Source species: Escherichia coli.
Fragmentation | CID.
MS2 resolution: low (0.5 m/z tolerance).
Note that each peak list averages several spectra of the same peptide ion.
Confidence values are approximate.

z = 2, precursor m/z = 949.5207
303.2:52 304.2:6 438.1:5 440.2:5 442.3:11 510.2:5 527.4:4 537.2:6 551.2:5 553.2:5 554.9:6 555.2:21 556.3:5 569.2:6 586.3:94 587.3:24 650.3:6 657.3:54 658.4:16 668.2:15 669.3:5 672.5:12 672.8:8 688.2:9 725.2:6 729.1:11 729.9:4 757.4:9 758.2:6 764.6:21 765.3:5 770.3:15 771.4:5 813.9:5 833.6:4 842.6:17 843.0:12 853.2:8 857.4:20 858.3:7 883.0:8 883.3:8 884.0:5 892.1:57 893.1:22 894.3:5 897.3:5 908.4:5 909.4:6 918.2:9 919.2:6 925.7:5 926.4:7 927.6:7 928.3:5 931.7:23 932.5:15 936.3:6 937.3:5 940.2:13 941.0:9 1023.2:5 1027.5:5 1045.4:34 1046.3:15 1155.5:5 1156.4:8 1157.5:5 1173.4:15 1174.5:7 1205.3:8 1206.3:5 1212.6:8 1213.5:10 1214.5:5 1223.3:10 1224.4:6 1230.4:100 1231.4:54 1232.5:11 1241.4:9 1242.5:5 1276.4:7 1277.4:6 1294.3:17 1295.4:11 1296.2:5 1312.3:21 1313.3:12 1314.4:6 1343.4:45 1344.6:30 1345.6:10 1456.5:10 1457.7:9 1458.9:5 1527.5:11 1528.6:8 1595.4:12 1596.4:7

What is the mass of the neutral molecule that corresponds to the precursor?
It comes to 1897.027 Da, via (m/z − 1.00728) × 2.

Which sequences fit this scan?
DVGVAIIGQTSSLAPADKR
Confidence: 99%
Runners-up: n/a

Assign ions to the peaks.
* 303.2 = y(2)
* 442.3 = b(5)
* 537.2 = b(6)-H2O
* 555.2 = b(6)
* 556.3 = b(6) isotope
* 569.2 = y(5)-NH3
* 586.3 = y(5)
* 587.3 = y(5) isotope
* 650.3 = b(7)-H2O
* 657.3 = y(6)
* 658.4 = y(6) isotope
* 668.2 = b(7)
* 669.3 = b(7) isotope
* 672.5 = y(13)++
* 725.2 = b(8)
* 729.1 = y(14)++
* 764.6 = y(15)++
* 770.3 = y(7)
* 771.4 = y(7) isotope
* 813.9 = y(16)++
* 842.6 = y(17)++
* 853.2 = b(9)
* 857.4 = y(8)
* 858.3 = y(8) isotope
* 892.1 = y(18)++
* 936.3 = b(10)-H2O
* 940.2 = precursor-H2O++
* 1027.5 = y(10)-H2O
* 1045.4 = y(10)
* 1046.3 = y(10) isotope
* 1155.5 = y(11)-H2O
* 1156.4 = y(11)-NH3
* 1157.5 = y(11)-NH3 isotope
* 1173.4 = y(11)
* 1174.5 = y(11) isotope
* 1212.6 = y(12)-H2O
* 1213.5 = y(12)-NH3 or a(13)
* 1230.4 = y(12)
* 1231.4 = y(12) isotope
* 1241.4 = b(13)
* 1242.5 = b(13) isotope
* 1343.4 = y(13)
* 1344.6 = y(13) isotope
* 1456.5 = y(14)
* 1457.7 = y(14) isotope
* 1527.5 = y(15)
* 1528.6 = y(15) isotope

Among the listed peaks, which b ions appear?
b5, b6, b7, b8, b9 and b13.

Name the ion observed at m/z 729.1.
The annotation at m/z 729.1 is y(14)++, which stands for the last 14 residues (IIGQTSSLAPADKR), charge 2+.

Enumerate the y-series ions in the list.
y2, y5, y6, y7, y8, y10, y11, y12, y13, y14, y15, y16, y17 and y18.